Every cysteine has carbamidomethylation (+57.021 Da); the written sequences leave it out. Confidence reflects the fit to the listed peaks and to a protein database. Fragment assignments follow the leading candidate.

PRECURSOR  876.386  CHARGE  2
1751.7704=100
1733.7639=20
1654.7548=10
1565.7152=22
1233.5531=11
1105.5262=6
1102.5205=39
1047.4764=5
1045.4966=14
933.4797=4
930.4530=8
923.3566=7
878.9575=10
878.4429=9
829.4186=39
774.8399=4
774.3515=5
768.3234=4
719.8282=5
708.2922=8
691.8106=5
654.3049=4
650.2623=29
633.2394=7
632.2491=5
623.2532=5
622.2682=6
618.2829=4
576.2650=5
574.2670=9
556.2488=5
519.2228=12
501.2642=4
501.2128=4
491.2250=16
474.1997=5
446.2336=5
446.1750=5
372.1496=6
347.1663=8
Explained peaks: 347.1663 is y3, 372.1496 is b4, 446.2336 is y4, 491.2250 is a5, 501.2128 is b5-H2O, 519.2228 is b5, 622.2682 is a6, 632.2491 is b6-H2O, 633.2394 is b6-NH3, 650.2623 is b6, 774.3515 is y16-H2O²⁺, 774.8399 is y16-NH3²⁺, 829.4186 is y9, 923.3566 is b9, 930.4530 is y10, 1045.4966 is y11, 1102.5205 is y12, 1233.5531 is y13, 1565.7152 is y16, 1751.7704 is precursor
Proposed peptide: GEQGFMGN(+0.98)TGPTGAVGDR 98%
Modifications: deamidation on N8
Elemental formula: C71H110N22O28S
Theoretical neutral mass: 1750.7581 Da
Measured neutral mass: 1750.757 Da
Residues the ladder does not order: G1-E2, Q3-G4, G10-A14, G16-R18

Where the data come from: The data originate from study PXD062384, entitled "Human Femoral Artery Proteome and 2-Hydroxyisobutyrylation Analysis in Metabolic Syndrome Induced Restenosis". organism=Homo sapiens. Proteolysis was carried out with trypsin. The mass spectrometer used for acquisition was timsTOF Pro. These are deconvoluted peaks, so an ion of higher charge, the precursor included, can appear at its 1+ m/z.